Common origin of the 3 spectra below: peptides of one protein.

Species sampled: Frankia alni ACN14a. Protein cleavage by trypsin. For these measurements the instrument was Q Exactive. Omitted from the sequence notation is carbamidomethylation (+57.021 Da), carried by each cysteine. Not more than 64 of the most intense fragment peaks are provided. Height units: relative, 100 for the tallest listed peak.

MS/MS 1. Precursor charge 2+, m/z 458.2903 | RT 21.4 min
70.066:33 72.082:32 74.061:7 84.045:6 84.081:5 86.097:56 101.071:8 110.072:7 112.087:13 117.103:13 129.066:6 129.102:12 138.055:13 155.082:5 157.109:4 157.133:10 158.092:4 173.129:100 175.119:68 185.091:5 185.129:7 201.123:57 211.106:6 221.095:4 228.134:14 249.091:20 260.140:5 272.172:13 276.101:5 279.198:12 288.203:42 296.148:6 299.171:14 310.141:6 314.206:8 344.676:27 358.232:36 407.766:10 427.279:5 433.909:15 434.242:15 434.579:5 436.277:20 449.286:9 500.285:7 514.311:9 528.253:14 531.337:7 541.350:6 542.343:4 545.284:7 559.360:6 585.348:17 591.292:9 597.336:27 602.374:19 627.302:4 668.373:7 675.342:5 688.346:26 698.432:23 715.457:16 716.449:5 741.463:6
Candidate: TVIASLRR 99%
Matched peaks: immonium V (72.082); a1 (74.061); immonium L/I (86.097); immonium R-NH3 (112.087); y1-H2O (157.109); int(IA-CO) (157.133); y1-NH3 (158.092); a2 (173.129); y1 (175.119); int(IA) (185.129); b2 (201.123); b3 (314.206); y6++ (358.232); y7++ (407.766); y3-NH3 (427.279); parent-H2O++ (449.286); y4-NH3 (514.311); y4 (531.337); y5-NH3 (585.348); y5 (602.374); y6-NH3 (698.432); y6 (715.457); b7 (741.463)

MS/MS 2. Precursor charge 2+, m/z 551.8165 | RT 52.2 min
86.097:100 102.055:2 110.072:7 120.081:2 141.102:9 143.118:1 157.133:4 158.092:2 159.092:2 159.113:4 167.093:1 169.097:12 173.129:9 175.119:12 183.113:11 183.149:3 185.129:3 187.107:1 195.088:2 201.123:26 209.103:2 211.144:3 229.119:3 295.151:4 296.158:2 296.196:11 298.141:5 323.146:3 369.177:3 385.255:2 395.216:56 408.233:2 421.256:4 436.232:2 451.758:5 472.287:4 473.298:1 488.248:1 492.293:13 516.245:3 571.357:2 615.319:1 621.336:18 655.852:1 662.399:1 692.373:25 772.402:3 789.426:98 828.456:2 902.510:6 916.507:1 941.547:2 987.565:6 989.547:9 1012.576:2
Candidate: LSLPAEAFVR 99%
Matched peaks: immonium L/I (86.097); immonium E (102.055); immonium F (120.081); int(PA-CO) (141.102); y1-NH3 (158.092); int(PA) (169.097); a2 (173.129); y1 (175.119); b2-H2O (183.113); int(LP-CO) (183.149); b2 (201.123); int(LP) (211.144); b3-H2O (296.196); int(PAE) (298.141); int(PAEA) (369.177); y7++ (395.216); y3 (421.256); y8++ (451.758); y4 (492.293); int(PAEAF) (516.245); y5 (621.336); y6 (692.373); y7-NH3 (772.402); y7 (789.426); y8 (902.510); y9 (989.547)

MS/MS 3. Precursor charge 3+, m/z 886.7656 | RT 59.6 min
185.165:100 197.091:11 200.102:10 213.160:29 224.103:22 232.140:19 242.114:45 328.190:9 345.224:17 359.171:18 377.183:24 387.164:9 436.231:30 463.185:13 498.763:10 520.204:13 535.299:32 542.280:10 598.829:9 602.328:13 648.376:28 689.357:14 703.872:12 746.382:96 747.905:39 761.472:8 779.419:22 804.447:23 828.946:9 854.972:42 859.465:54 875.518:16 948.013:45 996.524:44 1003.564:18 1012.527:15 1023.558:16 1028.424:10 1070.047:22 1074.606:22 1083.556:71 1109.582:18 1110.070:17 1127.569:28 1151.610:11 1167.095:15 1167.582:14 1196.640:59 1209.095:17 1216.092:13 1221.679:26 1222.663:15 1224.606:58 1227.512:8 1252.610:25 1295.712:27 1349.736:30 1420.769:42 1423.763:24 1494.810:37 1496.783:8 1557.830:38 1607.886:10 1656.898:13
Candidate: GPSYDDEWTIAQVLSHLGSGAEIGR 99%
Matched peaks: int(AQ) (200.102); b3-H2O (224.103); y2 (232.140); b3 (242.114); y3 (345.224); b4-H2O (387.164); int(PSYD) (463.185); y10++ (498.763); b5 (520.204); y11++ (542.280); y12++ (598.829); y6 (602.328); y7 (689.357); y14-NH3++ (703.872); y8 (746.382); y15++ (747.905); y16++ (804.447); y17++ (854.972); y9 (859.465); y18++ (948.013); y10 (996.524); y19++ (1012.527); y20++ (1070.047); y11 (1083.556); y21++ (1127.569); y12 (1196.640); y22++ (1209.095); y23++ (1252.610); y13 (1295.712); y14 (1423.763); y15 (1494.810); y16 (1607.886)
Likely co-fragmented peptide: LVDDGDFLEVHAQFAQNLIVGFGR (3+), giving b2 (213.160); b3 (328.190); y4 (436.231); y5 (535.299); y7 (761.472); y9 (1003.564); y10 (1074.606); y11 (1221.679); y12 (1349.736); y13 (1420.769); y14 (1557.830); y15 (1656.898)

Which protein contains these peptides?
Mycothiol-dependent maleylpyruvate isomerase metal-binding domain-containing protein (FRAAL6463, Q0RBU4).

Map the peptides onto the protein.
TVIASLRR (6-13), GPSYDDEWTIAQVLSHLGSGAEIGR (32-56), LSLPAEAFVR (215-224).

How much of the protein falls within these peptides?
43 of 255 residues; coverage 17%.